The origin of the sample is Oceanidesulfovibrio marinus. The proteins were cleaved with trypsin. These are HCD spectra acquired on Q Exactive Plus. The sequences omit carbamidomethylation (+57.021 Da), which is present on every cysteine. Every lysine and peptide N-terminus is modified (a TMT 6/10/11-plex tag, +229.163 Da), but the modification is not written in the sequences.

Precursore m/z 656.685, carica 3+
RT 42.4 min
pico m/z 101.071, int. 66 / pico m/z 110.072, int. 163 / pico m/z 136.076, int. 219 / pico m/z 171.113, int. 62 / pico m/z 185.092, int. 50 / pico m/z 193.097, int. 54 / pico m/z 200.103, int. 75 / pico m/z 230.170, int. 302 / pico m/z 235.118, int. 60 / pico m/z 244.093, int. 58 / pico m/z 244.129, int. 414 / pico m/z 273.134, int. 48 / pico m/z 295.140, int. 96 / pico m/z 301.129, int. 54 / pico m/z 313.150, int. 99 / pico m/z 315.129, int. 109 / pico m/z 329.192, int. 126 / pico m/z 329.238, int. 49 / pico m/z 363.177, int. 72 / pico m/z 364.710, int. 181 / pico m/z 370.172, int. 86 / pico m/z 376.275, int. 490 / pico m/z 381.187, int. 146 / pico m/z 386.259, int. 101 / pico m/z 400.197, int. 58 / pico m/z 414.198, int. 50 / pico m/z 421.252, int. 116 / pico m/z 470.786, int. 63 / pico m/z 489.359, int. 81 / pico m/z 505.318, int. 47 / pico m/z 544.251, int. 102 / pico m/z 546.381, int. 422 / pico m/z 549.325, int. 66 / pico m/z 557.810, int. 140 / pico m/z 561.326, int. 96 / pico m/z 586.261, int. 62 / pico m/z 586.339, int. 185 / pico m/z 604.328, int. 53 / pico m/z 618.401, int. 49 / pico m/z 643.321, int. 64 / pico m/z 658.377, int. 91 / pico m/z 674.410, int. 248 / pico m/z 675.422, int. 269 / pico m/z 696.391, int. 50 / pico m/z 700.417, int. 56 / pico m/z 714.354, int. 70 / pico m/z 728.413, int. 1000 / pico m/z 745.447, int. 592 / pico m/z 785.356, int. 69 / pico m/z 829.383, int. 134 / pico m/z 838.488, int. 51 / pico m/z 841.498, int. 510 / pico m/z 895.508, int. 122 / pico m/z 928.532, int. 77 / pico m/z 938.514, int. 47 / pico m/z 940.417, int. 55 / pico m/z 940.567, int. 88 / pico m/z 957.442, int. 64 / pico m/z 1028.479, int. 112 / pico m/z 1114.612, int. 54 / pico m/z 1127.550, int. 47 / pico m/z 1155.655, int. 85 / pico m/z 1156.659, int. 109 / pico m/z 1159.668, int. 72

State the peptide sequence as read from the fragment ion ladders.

Neutral mass 1967.033 Da (precursor m/z 656.685, 3+).

From the C-terminus, the y series, with water plus one proton (19.018) as its origin:
y2 244.129: +225.111 = possibly P + Q
y3 381.187: +137.058 = H
y4 544.251: +163.064 = Y
y5 643.321: +99.070 = V
y6 714.354: +71.033 = A
y7 829.383: +115.029 = D
y8 957.442: +128.059 = Q
y9 1028.479: +71.037 = A
y10 1127.550: +99.071 = V
Going from the last y ion to the whole peptide (MH+): 840.49 = unidentified residues

We read the b series from the N-terminus, starting from a proton (1.007):
b(n) 586.339: +585.332 = unidentified residues
b(n) 728.413: +142.074 = tentatively A + A
b(n) 841.498: +113.085 = L/I
b(n) 940.567: +99.069 = V

That gives (585.332 Da)(142.074 Da)LVAQDAVYH(225.111 Da); these steps do not settle the rest. L is written for L/I.

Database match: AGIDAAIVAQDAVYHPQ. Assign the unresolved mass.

585.332: [+229.1629]-AGID, 585.333 by calculation
142.074: AA, 142.074 by calculation
225.111: PQ, 225.111 by calculation
The whole peptide comes to 1967.032 Da, against 1967.033 measured.

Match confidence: secure
Fragment ions: 101.071 Q immonium, 110.072 H immonium, 136.076 Y immonium, 230.170 intact tag, 244.129 y2, 315.129 int. AQD, 363.177 y3-H2O, 381.187 y3, 400.197 int. VYH, 414.198 int. VAQD, 544.251 y4, 586.339 b4, 643.321 y5, 700.417 a6, 714.354 y6, 728.413 b6, 829.383 y7, 841.498 b7, 940.417 y8-NH3, 940.567 b8, 957.442 y8, 1028.479 y9, 1127.550 y10